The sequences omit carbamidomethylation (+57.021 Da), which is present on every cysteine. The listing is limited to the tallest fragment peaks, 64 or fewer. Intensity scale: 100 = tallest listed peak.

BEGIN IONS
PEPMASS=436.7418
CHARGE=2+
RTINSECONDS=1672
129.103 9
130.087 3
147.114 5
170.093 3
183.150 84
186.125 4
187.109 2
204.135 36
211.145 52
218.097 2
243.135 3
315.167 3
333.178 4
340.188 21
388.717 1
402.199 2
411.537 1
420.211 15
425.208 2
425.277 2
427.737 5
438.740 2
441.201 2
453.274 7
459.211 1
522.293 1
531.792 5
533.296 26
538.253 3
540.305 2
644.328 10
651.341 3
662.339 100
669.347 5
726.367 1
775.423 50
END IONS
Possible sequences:
1. PLELSEGK 99%
Modifications: none; Molecular formula: C38H65N9O14; Precursor mass error: +4.5 ppm; Organism: Homo sapiens; Measured neutral mass: 871.469 Da; Order not fixed by the main ion series: none
Peak assignments: 129.103: y1-H2O; 130.087: y1-NH3; 147.114: y1; 183.150: a2; 186.125: y2-H2O; 187.109: y2-NH3; 204.135: y2; 211.145: b2; 243.135: int. LE; 315.167: y3-H2O; 333.178: y3; 340.188: b3; 402.199: y4-H2O; 420.211: y4; 425.277: a4; 427.737: precursor-H2O^2+; 453.274: b4; 459.211: int. ELSE; 522.293: b5-H2O; 533.296: y5; 540.305: b5; 644.328: y6-H2O; 651.341: b6-H2O; 662.339: y6; 669.347: b6; 726.367: b7; 775.423: y7

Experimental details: The origin of the sample is Homo sapiens. Fragment ions were generated by HCD.